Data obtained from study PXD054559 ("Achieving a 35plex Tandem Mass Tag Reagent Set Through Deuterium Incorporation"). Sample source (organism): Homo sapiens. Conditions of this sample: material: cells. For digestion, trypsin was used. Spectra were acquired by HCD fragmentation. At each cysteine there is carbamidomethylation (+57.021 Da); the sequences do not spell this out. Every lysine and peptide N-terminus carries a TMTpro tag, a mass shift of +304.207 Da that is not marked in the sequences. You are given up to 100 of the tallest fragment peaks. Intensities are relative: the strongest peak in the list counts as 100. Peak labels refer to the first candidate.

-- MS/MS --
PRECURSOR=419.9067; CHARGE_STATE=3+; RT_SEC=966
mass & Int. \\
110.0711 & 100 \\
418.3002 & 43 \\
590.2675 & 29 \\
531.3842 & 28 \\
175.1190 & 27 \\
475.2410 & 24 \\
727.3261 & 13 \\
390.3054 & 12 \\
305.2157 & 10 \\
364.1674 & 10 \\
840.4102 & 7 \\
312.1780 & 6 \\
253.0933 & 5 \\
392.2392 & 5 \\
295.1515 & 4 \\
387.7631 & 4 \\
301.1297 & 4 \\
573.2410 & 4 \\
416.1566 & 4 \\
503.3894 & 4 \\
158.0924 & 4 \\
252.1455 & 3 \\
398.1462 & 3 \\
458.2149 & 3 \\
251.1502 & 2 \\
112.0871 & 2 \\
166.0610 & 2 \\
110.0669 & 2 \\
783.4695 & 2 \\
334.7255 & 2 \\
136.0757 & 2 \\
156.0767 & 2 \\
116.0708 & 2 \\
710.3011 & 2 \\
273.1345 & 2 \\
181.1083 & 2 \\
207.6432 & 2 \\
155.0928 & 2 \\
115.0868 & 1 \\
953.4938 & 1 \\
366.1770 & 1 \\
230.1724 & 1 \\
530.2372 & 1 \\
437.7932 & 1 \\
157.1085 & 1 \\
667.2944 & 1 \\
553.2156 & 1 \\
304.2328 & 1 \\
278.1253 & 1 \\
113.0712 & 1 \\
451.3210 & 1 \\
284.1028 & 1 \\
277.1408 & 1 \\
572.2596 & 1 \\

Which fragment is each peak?
H immonium 110.0711; R-NH3 immonium 112.0871; Y immonium 136.0757; y1-H2O 157.1085; y1-NH3 158.0924; y1 175.1190; internal LH 251.1502; internal HD 253.0933; internal YH-CO 273.1345; y2-NH3 295.1515; internal YH 301.1297; tag ion 305.2157; y2 312.1780; b3 2+ 334.7255; y5 2+ 364.1674; internal LHD 366.1770; a1 390.3054; b4 2+ 392.2392; internal HDY 416.1566; b1 418.3002; y3-NH3 458.2149; y3 475.2410; a2 503.3894; b2 531.3842; internal HDYH 553.2156; y4-H2O 572.2596; y4-NH3 573.2410; y4 590.2675; y5-NH3 710.3011; y5 727.3261; b4 783.4695; y6 840.4102

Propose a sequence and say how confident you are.
LLHDYHR [almost certain, 99%]